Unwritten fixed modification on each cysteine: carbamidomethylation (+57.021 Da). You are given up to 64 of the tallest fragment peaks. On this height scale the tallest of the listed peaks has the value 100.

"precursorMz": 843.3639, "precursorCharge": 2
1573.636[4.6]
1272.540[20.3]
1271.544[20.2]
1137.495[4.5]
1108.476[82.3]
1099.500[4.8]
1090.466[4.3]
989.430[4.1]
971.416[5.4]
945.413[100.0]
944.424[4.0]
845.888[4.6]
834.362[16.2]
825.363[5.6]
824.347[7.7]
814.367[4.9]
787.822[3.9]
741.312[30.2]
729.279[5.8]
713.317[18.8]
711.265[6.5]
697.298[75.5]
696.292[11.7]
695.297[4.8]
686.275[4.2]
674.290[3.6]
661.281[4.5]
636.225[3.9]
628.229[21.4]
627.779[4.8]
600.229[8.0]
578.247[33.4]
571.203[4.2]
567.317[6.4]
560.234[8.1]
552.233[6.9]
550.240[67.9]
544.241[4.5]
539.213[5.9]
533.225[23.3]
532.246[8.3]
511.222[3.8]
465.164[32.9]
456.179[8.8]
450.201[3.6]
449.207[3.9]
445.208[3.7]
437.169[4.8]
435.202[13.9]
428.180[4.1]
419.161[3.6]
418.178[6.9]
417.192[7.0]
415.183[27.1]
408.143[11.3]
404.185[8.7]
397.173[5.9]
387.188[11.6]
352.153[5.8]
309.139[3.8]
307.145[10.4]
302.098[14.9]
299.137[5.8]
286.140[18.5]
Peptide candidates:
1) IGDEYYTFFDQCK: very strong
PTMs: only the fixed ones
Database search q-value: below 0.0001
Residues the ladder does not order: I1-D3, T7-F8, F9-D10, C12-K13
Marked peaks:
| m/z | ion |
|---|---|
| 286.140 | b3 |
| 302.098 | GDE internal |
| 307.145 | y2 |
| 387.188 | a4 |
| 397.173 | b4-H2O |
| 408.143 | DEY internal |
| 415.183 | b4 |
| 417.192 | y3-H2O |
| 418.178 | y3-NH3 |
| 428.180 | YYT internal |
| 435.202 | y3 |
| 456.179 | EYY internal |
| 465.164 | GDEY internal |
| 511.222 | TFFD internal |
| 560.234 | b5-H2O |
| 571.203 | DEYY internal |
| 578.247 | b5 |
| 697.298 | y5 |
| 713.317 | a6 |
| 741.312 | b6 |
| 824.347 | b7-H2O |
| 834.362 | precursor-H2O 2+ |
| 945.413 | y7 |
| 971.416 | b8-H2O |
| 989.430 | b8 |
| 1090.466 | y8-H2O |
| 1108.476 | y8 |
| 1271.544 | y9 |
| 1272.540 | y9 isotope |

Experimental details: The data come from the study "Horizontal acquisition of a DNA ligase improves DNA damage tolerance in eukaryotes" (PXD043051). Sample origin: Adineta vaga. Sample details: material: whole animal soluble protein extract. Proteins were cut into peptides with trypsin. Mass spectrometer used: timsTOF Pro.